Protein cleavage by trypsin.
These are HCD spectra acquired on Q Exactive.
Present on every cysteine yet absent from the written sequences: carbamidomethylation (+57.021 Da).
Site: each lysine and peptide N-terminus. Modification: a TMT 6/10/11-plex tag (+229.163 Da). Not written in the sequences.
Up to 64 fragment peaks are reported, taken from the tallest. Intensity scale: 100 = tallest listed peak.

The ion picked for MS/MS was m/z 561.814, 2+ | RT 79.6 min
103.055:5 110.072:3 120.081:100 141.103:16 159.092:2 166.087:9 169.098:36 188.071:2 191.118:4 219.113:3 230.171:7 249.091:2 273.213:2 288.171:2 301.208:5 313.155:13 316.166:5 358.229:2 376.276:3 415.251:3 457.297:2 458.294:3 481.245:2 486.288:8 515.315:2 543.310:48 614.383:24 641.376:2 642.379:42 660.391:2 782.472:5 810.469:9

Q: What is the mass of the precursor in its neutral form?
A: Evaluating 2 × (m/z − 1.00728) gives 1121.613 Da.

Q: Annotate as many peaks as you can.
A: y1 +F at 166.087; y2 +F at 313.155; y4 +PA at 481.245; b1 +A at 301.208; b2 +G at 358.229; b3 +G at 415.251; b4 +A at 486.288; b5 +G at 543.310; b6 +V at 642.379; b8 +PA at 810.469; a1 at 273.213; a4 at 458.294; a5 at 515.315; a6 at 614.383; a8 at 782.472; internal PA-CO at 141.103; internal PA at 169.098; internal AF-CO at 191.118; internal AF at 219.113; internal PAF at 316.166; imm F at 120.081; intact tag at 230.171

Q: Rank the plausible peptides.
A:
1. AGGAGVPAFF (prob. 0.99)

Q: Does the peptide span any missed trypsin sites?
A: No missed cleavages.

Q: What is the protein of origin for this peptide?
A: Succinyl-CoA:3-ketoacid-coenzyme A transferase (OXCT2, A0A669F8K0), residues 176 to 185.

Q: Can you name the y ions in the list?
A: y1, y2 and y4.